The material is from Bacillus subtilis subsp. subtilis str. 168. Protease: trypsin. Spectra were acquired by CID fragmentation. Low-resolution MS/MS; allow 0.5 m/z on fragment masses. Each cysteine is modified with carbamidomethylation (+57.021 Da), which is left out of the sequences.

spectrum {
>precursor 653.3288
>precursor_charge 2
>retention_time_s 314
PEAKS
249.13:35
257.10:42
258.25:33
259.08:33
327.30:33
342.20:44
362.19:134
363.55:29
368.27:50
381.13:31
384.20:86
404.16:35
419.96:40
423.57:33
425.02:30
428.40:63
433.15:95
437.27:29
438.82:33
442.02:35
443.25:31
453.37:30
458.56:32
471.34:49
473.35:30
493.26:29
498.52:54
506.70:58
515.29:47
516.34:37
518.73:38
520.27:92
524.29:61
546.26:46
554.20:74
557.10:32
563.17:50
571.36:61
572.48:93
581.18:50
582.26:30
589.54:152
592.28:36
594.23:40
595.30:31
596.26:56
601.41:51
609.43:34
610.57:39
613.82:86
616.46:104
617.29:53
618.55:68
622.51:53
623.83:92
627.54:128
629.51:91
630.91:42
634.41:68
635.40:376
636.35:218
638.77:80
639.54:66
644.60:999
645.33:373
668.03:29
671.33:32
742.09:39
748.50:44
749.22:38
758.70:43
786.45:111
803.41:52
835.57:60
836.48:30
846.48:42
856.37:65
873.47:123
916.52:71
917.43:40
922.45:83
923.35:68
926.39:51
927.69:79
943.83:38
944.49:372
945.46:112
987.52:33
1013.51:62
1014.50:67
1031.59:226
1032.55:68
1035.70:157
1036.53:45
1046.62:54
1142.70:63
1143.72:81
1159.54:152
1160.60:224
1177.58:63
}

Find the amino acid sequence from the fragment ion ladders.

Taking the precursor at m/z 653.3288 with its charge of 2+, we get a neutral mass of 1304.643 Da.

The y-ion series, read from the C-terminus, with a start of 19.018 (water plus a proton):
y? 362.19: +343.17 = an unresolved gap
y? 433.15: +70.96 = A
y? 520.27: +87.12 = S
y? 634.41: +114.14 = N
y? 922.45: +288.04 = a gap (could be C(+57.02) + K/Q, in either order)
y? 1035.70: +113.25 = L/I
Interval from the last y ion to the full peptide (MH+): 269.95 = a gap (could be N + R, in either order)

Take a proton (1.007) as the start and read the b series from the N-terminus:
b? 384.20: +383.19 = an unresolved gap
b? 471.34: +87.14 = S
b? 786.45: +315.11 = a gap (could be E + W, in either order)
b? 873.47: +87.02 = S
b? 944.49: +71.02 = A
b? 1031.59: +87.10 = S
b? 1159.54: +127.95 = K/Q
What is left from the last b ion to MH+ less water: 128.10 = K/Q

Given the precursor mass, the b ion at 471.34 and the y ion at 634.41 break bonds that are 200.91 apart: a gap (could be N + S, in either order)

Result: [269.95 Da]LS[200.91 Da]NSAS(K/Q)(K/Q), incomplete where a mass is shown. Any L could be I.

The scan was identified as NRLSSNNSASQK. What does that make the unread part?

269.95 = NR (calculated 270.144)
200.91 = SN (calculated 201.075)
The whole peptide comes to 1304.643 Da, against 1304.643 measured.

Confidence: confident, 99%
Peak annotations: 362.19 y3 | 433.15 y4 | 520.27 y5 | 634.41 y6 | 922.45 y9 | 1035.70 y10 | 384.20 b3 | 471.34 b4 | 786.45 b7 | 873.47 b8 | 944.49 b9 | 1031.59 b10 | 1159.54 b11 | 453.37 b4-H2O | 856.37 b8-NH3 | 926.39 b9-H2O | 1013.51 b10-H2O | 1014.50 b10-NH3 | 916.52 a9 | 644.60 parent-H2O++ | 945.46 b9 isotope | 1032.55 b10 isotope | 1036.53 y10 isotope